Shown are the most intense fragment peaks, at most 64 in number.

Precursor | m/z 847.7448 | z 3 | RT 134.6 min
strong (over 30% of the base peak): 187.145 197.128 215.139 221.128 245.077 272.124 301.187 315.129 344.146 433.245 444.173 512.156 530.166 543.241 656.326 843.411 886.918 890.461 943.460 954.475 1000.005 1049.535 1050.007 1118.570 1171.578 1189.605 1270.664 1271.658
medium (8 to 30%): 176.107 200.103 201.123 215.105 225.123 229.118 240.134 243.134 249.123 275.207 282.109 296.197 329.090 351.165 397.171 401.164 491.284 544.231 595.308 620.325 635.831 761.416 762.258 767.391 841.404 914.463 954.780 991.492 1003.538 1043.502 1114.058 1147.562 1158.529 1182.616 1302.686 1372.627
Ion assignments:
y2 +KK	275.207
y4 +SE	491.284
y5 +E	620.325
y6 +F	767.391
y7 +F	914.463
y8 +E	1043.502
y9 +D	1158.529
y11 +DV	1372.627
y14(2+) +GQK	843.411
y15(2+) +S	886.918
y16(2+) +L	943.460
y17(2+) +L	1000.005
y18(2+) +V	1049.535
y19(2+) +E	1114.058
y20(2+) +D	1171.578
b2 +(+43.01)-GV	200.103
b3 +D	315.129
b4 +E	444.173
b5 +V	543.241
b6 +L	656.326
y17-NH3(2+)	991.492
int. LS	201.123
int. EV	229.118
int. DE	245.077
int. VDE	344.146
Best match: (+43.01)-GVDEVLLSGQKDVDEFFESEKK (prob. 0.85)
Mods: carbamylation on the N-terminus
Precursor mass error: -6.2 ppm
Intensity explained: 48%
Bonds covered: 15 of 21
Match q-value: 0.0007
Taxon: Nematostella vectensis
Measured neutral mass: 2540.213 Da
Residues the ladder does not order: G1-V2, G9-K11, D12-V13, S19-E20

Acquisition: Taxonomy: Nematostella vectensis. Proteolysis was carried out with trypsin. MS instrument: Q Exactive | fragmentation: HCD.